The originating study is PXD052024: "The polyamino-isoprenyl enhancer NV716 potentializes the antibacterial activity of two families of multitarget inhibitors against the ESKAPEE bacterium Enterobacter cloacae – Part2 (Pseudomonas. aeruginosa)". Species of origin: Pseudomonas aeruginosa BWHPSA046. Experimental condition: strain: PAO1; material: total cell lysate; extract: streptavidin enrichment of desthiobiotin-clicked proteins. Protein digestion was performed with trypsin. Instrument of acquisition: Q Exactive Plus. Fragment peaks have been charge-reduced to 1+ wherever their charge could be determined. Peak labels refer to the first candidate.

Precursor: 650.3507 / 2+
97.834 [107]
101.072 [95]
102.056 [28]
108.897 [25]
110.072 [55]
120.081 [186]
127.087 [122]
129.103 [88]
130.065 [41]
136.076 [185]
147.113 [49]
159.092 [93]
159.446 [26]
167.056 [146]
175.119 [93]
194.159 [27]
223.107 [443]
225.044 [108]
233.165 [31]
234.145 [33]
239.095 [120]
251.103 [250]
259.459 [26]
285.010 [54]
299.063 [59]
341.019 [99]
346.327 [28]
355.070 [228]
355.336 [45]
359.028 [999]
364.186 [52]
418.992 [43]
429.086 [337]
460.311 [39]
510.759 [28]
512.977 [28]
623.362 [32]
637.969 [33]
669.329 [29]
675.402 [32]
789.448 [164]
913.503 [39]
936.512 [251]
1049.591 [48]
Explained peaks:
- 147.113: y1 +K
- 234.145: y2 +S
- 460.311: y4 +LL
- 675.402: y6 +SQ
- 789.448: y7 +N
- 936.512: y8 +F
- 1049.591: y9 +L
- 251.103: b2 +SY
- 364.186: b3 +L
- 129.103: y1-H2O
- 223.107: a2
- 101.072: immonium Q
- 120.081: immonium F
- 136.076: immonium Y
Possible sequences:
1. SYLFNSQLLSK, very high
Formula: C60H94N14O18
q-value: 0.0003
Protein match: N-succinylarginine dihydrolase (astB, O50175)
Location: 308-318
Organism: Pseudomonas aeruginosa
Neutral mass: 1298.687 Da